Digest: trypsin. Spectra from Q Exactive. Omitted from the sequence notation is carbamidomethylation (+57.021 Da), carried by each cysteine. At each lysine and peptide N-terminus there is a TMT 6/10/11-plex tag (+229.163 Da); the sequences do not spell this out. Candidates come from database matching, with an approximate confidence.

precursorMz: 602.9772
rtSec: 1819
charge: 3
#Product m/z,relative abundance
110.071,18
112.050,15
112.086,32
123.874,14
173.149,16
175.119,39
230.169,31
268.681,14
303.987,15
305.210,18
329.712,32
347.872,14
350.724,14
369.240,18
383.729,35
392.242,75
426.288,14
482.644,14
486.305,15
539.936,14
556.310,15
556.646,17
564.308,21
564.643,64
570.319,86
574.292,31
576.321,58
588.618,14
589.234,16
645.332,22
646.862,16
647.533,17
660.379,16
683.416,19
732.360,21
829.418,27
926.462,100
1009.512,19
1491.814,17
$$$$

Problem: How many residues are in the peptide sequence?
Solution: Number of residues: 14.

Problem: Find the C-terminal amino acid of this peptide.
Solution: R, that is, arginine.

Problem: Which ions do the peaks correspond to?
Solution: y_1 +R at 175.12 | y_5 at 574.29 | y_6 +A at 645.33 | y_7 +S at 732.36 | y_8 +P at 829.42 | y_9 +P at 926.46 | b_4 2+ at 350.72 | y_10-H3PO4 at 1009.51 | b_4-NH3 at 683.42 | b_5-H3PO4 2+ at 392.24 | b_11-H3PO4 2+ at 660.38 | parent-H3PO4 3+ at 570.32 | imm. R-NH3 at 112.09 | cleaved tag at 230.17

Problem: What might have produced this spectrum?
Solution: ARSRT[Phospho]PPSAPSQSR
Conf.: very strong, 99%

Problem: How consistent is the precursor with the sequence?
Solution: The computed m/z is 602.9773; the error is therefore -0.2 ppm.